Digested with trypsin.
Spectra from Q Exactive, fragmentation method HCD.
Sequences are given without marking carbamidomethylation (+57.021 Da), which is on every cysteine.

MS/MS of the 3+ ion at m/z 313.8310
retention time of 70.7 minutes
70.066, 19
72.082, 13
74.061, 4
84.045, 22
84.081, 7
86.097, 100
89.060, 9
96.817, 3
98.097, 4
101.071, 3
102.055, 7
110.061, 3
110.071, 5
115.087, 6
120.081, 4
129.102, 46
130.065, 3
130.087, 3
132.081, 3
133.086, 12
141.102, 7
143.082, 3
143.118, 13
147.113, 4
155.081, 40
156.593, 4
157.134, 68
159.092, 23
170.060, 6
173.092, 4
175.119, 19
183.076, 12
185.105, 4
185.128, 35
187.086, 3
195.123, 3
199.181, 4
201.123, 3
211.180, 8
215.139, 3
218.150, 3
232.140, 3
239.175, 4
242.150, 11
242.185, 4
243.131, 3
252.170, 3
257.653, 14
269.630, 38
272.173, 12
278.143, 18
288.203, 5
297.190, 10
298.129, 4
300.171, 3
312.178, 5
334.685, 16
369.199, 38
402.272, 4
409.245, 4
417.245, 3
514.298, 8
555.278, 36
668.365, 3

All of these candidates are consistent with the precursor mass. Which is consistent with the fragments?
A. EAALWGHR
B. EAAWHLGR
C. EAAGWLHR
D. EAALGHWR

Selected: A, EAALWGHR. Count of matched b and y ions: 9 for A, 5 for B, 5 for C and 5 for D.

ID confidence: high
What each peak is: {"175.119": "y1", "312.178": "y2", "156.593": "y2²⁺", "369.199": "y3", "185.105": "y3²⁺", "555.278": "y4", "278.143": "y4²⁺", "668.365": "y5", "334.685": "y5²⁺", "269.630": "y4-NH3²⁺", "183.076": "b2-H2O", "102.055": "a1", "173.092": "a2", "115.087": "int AA-CO", "143.082": "int AA", "157.134": "int AL-CO", "185.128": "int AL", "300.171": "int LW", "84.045": "imm(E-H2O)", "86.097": "imm(L/I)", "110.071": "imm(H)", "159.092": "imm(W)"}